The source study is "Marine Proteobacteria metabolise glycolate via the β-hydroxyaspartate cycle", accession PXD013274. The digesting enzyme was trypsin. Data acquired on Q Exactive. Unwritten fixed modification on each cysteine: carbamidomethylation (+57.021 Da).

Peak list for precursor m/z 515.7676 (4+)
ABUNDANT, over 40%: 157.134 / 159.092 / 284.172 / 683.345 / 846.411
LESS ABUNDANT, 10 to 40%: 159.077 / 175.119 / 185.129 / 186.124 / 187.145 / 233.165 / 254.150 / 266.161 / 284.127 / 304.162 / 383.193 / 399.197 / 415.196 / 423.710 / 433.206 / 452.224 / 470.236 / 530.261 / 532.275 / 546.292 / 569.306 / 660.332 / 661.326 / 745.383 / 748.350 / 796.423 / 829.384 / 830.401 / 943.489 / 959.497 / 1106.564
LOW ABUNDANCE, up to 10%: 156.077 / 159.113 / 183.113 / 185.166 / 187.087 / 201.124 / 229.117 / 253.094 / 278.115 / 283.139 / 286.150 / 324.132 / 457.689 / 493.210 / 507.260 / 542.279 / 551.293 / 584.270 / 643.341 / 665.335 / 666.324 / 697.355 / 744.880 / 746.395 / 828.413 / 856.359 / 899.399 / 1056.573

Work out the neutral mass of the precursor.
Result 2059.041 Da; calc: (m/z − 1.00728) × 4.

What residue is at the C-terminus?
Lysine [K].

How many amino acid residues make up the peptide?
Peptide length = 19 residues.

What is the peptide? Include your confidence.
#1 GTLDGKPGEVFIYNVADHK: 99%

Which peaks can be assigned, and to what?
ion	m/z
b2	159.077
int GK	186.124
int LD-28	201.124
int LD	229.117
int DH	253.094
b3-18	254.150
y2-18	266.161
int YN	278.115
int PGE	284.127
y2	284.172
int ADH	324.132
int PGEV	383.193
y3	399.197
y7-17^2	415.196
y7^2	423.710
int GEVF	433.206
y4-18	452.224
y4	470.236
int PGEVF	530.261
b11-18^2	542.279
y5	569.306
int PGEVFI	643.341
y6-18	665.335
y6-17	666.324
y6	683.345
y13^2	744.880
y7-17	829.384
y7	846.411
y8	959.497
y9	1106.564

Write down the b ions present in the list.
b2.

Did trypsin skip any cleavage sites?
No site was missed.